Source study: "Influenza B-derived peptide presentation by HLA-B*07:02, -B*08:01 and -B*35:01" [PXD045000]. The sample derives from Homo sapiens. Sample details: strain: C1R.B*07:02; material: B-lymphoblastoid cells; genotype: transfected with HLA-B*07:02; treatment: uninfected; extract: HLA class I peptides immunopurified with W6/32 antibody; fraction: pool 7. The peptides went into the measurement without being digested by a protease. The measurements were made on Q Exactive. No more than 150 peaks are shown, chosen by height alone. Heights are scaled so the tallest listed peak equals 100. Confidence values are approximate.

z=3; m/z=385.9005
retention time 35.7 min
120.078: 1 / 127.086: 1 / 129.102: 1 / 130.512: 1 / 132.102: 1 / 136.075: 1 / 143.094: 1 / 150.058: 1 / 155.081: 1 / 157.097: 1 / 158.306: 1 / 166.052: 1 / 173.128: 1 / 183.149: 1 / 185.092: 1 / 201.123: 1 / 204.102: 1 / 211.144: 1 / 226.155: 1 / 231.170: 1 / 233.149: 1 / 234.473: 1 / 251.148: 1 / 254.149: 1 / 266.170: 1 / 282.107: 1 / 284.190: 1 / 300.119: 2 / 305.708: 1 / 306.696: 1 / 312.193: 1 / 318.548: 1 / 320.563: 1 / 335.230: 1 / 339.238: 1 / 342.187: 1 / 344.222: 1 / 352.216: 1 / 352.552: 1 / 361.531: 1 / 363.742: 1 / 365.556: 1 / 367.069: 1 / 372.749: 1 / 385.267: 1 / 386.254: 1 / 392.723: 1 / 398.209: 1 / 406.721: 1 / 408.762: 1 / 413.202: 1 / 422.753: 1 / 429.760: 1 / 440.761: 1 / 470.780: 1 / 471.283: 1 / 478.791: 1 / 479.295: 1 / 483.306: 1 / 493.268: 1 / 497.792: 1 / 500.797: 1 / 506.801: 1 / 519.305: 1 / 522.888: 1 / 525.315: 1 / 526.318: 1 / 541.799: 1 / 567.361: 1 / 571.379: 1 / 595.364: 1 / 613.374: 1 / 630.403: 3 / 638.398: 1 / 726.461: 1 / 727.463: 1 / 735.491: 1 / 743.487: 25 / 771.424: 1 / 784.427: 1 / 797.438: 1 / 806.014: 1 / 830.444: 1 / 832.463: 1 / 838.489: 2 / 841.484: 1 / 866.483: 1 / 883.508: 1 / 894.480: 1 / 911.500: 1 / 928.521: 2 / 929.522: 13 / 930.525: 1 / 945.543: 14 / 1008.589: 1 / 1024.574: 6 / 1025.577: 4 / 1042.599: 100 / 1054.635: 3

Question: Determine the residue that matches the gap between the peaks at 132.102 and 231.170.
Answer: With a residue mass of 99.068, valine (V) matches the gap of 99.068.

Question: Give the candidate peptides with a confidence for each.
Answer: LPSDLRRSVL
Match confidence: 0.99
Other contenders: none

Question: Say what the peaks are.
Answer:
| m/z | ion |
|---|---|
| 132.102 | y1 |
| 231.170 | y2 |
| 630.403 | y5 |
| 743.487 | y6 |
| 429.760 | y7^2+ |
| 945.543 | y8 |
| 1042.599 | y9 |
| 211.144 | b2 |
| 413.202 | b4 |
| 838.489 | b7 |
| 613.374 | y5-NH3 |
| 306.696 | y5-H2O^2+ |
| 726.461 | y6-NH3 |
| 841.484 | y7-NH3 |
| 928.521 | y8-NH3 |
| 183.149 | a2 |
| 157.097 | internal PS-CO |
| 185.092 | internal PS |
| 282.107 | internal PSD-H2O |
| 300.119 | internal PSD |
| 727.463 | y6-NH3 isotope |

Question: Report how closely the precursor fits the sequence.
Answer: By calculation the m/z is 385.8997, which means an error of +2.2 ppm.

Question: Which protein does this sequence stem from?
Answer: E3 ubiquitin-protein ligase HUWE1 (HUWE1, Q7Z6Z7), residues 3065 to 3074.

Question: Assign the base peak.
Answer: For m/z 1042.599, the assignment is y9: the last 9 residues (PSDLRRSVL), charge 1+.

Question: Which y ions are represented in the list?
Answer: y1, y2, y5, y6, y7, y8 and y9.